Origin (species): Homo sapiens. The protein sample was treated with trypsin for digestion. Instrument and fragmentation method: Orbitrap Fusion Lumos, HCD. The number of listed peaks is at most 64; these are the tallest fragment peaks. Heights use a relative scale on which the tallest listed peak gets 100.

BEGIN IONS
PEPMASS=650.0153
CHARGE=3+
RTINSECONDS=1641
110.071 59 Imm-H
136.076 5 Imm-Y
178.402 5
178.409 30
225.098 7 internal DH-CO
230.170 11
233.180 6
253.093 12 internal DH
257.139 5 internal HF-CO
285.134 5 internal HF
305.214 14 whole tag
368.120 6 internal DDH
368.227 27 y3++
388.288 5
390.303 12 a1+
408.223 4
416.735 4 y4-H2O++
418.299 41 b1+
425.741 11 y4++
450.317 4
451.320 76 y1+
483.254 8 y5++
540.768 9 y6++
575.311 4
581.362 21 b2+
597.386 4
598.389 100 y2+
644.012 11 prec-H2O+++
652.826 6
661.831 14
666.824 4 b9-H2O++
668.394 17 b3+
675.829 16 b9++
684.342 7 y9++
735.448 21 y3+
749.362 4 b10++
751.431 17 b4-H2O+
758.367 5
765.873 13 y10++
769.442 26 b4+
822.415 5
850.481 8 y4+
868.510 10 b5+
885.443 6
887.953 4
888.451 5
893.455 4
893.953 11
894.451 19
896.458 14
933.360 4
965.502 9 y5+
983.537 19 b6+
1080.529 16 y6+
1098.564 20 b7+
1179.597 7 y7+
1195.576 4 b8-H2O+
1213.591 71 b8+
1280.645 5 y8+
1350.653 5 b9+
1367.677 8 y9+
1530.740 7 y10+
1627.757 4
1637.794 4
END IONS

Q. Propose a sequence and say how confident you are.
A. [+304.2071]-IYSTVDDDHFK[+304.2071]
Confidence in the match: confident
Close rivals: nothing close

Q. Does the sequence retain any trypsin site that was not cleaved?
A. No site was missed.

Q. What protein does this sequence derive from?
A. Replication protein A 32 kDa subunit (RPA2, P15927), residues 255 to 265.

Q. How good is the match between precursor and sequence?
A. Since the calculated m/z is 650.0151, the error works out to +0.3 ppm.

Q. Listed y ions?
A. y1, y2, y3, y4, y5, y6, y7, y8, y9 and y10.